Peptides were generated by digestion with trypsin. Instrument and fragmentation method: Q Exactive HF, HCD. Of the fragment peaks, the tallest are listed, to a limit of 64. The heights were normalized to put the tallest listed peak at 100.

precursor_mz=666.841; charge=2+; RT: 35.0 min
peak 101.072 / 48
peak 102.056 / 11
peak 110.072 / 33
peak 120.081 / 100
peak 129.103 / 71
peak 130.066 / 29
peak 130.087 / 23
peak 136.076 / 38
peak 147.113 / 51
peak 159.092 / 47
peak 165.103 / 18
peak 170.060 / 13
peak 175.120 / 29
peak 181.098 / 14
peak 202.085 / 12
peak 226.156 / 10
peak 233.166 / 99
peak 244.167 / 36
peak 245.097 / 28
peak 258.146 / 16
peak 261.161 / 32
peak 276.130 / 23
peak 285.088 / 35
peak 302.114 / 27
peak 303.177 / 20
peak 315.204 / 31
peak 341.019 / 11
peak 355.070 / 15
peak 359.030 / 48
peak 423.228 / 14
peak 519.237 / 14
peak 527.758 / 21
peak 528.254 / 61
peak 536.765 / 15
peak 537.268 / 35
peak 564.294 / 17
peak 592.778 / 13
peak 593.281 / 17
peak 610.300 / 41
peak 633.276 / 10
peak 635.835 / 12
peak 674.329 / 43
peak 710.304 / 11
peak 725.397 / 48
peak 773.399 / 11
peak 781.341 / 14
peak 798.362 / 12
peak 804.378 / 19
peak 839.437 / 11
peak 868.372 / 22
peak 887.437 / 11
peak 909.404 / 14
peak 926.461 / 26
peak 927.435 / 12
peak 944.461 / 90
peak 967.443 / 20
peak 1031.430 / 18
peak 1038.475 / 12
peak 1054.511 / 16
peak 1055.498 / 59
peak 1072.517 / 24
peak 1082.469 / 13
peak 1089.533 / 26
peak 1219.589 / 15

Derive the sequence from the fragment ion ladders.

The precursor, m/z 666.841 with charge state 2+, has neutral mass 1331.667 Da.

Series: y; read from: C-terminus; start: water plus a proton (19.018):
y1 147.113: +128.095 = K
y3 423.228: +276.115 = possibly E + F
y4 537.268: +114.040 = N
y5 674.329: +137.061 = H
y6 773.399: +99.070 = V
y7 887.437: +114.038 = N
y8 944.461: +57.024 = G
y9 1072.517: +128.056 = Q
y10 1219.589: +147.072 = F
Delta mass, final y ion to intact peptide (MH+): 113.09 = L/I

So far the sequence reads LFQGNVHN[276.115 Da]K, with masses in place of the unread parts. I and L are not distinguished.

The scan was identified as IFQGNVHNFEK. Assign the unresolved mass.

Gap 276.115 -> FE (276.111)
Whole peptide: calculated 1331.662 Da, measured 1331.667.

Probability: 99%
Matched peaks:
Imm-Q	101.072
Imm-E	102.056
Imm-H	110.072
Imm-F	120.081
y1-H2O	129.103
y1-NH3	130.087
y1	147.113
a2	233.166
y2-H2O	258.146
b2	261.161
y3	423.228
y9-H2O(2+)	527.758
y9-NH3(2+)	528.254
y9(2+)	536.765
y4	537.268
y10(2+)	610.300
y5	674.329
y6	773.399
y7	887.437
y8-H2O	926.461
y8-NH3	927.435
y8	944.461
y9-H2O	1054.511
y9-NH3	1055.498
y9	1072.517
y10	1219.589